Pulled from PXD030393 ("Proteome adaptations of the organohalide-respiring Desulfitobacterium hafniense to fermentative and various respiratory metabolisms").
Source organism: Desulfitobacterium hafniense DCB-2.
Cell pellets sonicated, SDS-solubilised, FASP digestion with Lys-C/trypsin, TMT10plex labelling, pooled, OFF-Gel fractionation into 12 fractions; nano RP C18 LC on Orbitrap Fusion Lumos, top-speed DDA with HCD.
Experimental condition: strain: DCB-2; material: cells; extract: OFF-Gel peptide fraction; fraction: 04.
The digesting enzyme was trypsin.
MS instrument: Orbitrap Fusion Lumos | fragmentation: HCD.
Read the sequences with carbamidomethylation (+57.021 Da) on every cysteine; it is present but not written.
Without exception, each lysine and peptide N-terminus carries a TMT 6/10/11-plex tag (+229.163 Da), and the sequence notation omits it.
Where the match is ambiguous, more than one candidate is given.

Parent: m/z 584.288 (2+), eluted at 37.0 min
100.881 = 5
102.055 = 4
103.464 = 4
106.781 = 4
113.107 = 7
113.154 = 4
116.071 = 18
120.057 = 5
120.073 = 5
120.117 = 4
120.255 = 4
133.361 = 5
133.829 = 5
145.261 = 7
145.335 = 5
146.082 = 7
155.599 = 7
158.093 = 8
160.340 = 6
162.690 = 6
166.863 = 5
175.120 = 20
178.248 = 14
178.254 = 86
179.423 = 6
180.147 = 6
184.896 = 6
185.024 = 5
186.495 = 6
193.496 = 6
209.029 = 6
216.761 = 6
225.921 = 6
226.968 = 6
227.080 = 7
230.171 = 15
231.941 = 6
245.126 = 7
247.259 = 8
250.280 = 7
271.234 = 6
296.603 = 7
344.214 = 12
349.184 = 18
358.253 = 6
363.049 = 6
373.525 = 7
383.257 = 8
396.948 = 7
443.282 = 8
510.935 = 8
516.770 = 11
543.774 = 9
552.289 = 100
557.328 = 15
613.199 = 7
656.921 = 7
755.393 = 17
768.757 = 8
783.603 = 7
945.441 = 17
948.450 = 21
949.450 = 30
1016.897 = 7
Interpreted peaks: 175.120 y1 +R; 349.184 y3 +SS; 344.214 b1 +N; 443.282 b2 +V; 557.328 b3 +N; 158.093 y1-NH3; 245.126 y2-NH3; 755.393 b5-CH4SO; 552.289 prec-CH4SO++; 230.171 tag ion
Top hit: NVNM[+15.9949]DSSR
Reliability: very likely
Modifications: oxidation on M4
Elemental formula: C42[13C]4H79N14[15N]O18S
Theoretical neutral mass: 1166.5553 Da
Explained intensity: 31%
From protein: Cytochrome c nitrate reductase, small subunit (Dhaf_4235, B8FUH2)
Precursor neutral mass: 1166.561 Da
Residues whose order the peaks leave open: M4-D5